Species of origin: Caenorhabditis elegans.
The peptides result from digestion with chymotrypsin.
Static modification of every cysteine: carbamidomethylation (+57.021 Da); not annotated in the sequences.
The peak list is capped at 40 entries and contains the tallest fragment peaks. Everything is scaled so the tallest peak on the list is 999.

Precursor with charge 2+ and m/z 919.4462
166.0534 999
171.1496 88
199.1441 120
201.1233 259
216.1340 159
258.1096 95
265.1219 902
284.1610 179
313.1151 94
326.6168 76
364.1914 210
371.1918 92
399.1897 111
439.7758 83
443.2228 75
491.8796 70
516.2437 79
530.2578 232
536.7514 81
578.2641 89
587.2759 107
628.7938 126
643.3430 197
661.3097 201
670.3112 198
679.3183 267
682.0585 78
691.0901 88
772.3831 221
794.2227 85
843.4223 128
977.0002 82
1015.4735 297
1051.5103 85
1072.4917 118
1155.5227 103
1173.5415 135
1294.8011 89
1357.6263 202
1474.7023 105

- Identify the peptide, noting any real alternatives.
  1) SKAQDIEAGDGTTTVVVM[Oxidation]	99%

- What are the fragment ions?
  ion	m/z
y1+	166.0534
y2+	265.1219
y3+	364.1914
b2+	216.1340
b5+	530.2578
b6+	643.3430
b7+	772.3831
b8+	843.4223
b10+	1015.4735
b11+	1072.4917
b11++	536.7514
b12+	1173.5415
b12++	587.2759
b15+	1474.7023
y2-CH4SO+	201.1233
b12-H2O+	1155.5227
b12-H2O++	578.2641
b13-H2O++	628.7938
b14-H2O+	1357.6263
b14-H2O++	679.3183
internal VV-CO	171.1496
internal VV	199.1441
internal EAG	258.1096
internal IEAG	371.1918
internal KAQD	443.2228